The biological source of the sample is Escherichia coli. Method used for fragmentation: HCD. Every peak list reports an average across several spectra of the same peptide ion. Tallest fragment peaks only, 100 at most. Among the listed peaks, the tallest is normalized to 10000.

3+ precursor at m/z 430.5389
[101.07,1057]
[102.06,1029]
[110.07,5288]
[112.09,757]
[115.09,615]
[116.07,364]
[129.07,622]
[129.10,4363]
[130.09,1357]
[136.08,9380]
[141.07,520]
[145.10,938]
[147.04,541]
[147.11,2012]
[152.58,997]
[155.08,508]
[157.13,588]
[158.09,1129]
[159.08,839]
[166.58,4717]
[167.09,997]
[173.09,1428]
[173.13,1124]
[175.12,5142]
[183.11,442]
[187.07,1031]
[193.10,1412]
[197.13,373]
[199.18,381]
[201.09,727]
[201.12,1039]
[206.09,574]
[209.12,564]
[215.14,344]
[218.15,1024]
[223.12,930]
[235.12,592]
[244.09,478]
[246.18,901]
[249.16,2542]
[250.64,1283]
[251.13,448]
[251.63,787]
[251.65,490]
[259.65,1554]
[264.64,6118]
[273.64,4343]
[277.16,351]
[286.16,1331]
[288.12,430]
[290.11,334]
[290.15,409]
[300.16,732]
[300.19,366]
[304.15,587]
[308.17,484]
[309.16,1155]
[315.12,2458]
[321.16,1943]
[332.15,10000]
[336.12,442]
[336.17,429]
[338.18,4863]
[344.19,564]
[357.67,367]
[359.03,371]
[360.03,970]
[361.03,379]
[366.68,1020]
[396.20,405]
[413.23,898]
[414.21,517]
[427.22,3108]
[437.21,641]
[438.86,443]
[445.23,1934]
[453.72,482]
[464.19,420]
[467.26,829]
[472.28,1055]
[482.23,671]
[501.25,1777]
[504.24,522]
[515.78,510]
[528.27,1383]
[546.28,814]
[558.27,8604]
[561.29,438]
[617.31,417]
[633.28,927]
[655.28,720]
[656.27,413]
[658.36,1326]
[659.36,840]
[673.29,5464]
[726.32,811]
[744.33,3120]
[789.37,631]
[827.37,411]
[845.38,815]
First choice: (+57.02)-HHITADGYYR, 40% or HH(+57.02)ITADGYYR, 35% or H(+57.02)HITADGYYR, 20%
From protein: Large ribosomal subunit protein bL32 (rpmF, P0A7N4)
Annotation, taking the likeliest candidate: 332.15 b(2), 136.08 Y immonium, 558.27 y(4), 264.64 b(4)-H2O²⁺, 673.29 y(5), 110.07 H immonium, 175.12 y(1), 338.18 y(2), 166.58 b(2)²⁺, 273.64 b(4)²⁺, 744.33 y(6), 427.22 b(3)-H2O, 321.16 y(2)-NH3, 445.23 b(3), 501.25 y(3), 173.09 internal TA, 528.27 b(4)-H2O, 309.16 b(5)²⁺, 158.09 y(1)-NH3, 187.07 internal AD, 366.68 b(6)²⁺, 167.09 a(1), 145.10 internal TA-CO, 223.12 b(3)²⁺, 159.08 internal AD-CO, 845.38 y(7), 546.28 b(4), 726.32 y(6)-H2O, 112.09 R-NH3 immonium, 300.16 b(5)-H2O²⁺, 655.28 y(5)-H2O, 789.37 b(7), 304.15 a(2), 155.08 internal TA-H2O, 244.09 internal ADG, 251.13 y(3)²⁺, 336.12 internal DGY, 288.12 internal TAD, 617.31 b(5), 656.27 y(5)-NH3, 827.37 y(7)-H2O, 197.13 internal IT-H2O, 357.67 b(6)-H2O²⁺, 215.14 internal IT